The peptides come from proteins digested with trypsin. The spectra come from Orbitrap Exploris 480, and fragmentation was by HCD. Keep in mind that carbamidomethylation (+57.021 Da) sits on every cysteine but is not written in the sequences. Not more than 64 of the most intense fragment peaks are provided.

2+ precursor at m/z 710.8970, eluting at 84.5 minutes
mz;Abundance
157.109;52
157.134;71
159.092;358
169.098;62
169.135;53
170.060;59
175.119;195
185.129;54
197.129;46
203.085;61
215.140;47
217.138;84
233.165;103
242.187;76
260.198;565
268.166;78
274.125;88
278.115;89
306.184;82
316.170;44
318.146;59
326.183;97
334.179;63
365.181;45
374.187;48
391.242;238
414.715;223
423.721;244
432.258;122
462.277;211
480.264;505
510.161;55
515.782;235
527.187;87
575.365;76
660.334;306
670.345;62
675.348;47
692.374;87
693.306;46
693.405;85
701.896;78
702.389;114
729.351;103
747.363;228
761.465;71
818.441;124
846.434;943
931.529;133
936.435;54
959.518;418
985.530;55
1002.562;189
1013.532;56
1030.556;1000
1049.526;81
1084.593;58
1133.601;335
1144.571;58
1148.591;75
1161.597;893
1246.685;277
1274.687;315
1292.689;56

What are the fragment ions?
int. LA-CO	157.134
int. LA	185.129
int. AM	203.085
y2-H2O	242.187
y2	260.198
int. LAM	316.170
b7-H2O++	365.181
b7++	374.187
y3	391.242
b8-H2O++	414.715
b8++	423.721
y4	462.277
b9++	480.264
b10++	515.782
y5	575.365
b6	660.334
p-H2O++	701.896
p-NH3++	702.389
b7-H2O	729.351
b7	747.363
y7	761.465
a8	818.441
b8	846.434
a9	931.529
b9	959.518
a10	1002.562
b10-NH3	1013.532
b10	1030.556
y11-H2O	1133.601
b11-NH3	1144.571
b11	1161.597
y12-H2O	1246.685
b12	1274.687

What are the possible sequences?
RLSSTDSVLAMLK
P(correct): 0.99

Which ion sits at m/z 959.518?
The ion b9 accounts for m/z 959.518: the first 9 residues (RLSSTDSVL), charge 1+.

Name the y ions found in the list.
y2, y3, y4, y5 and y7.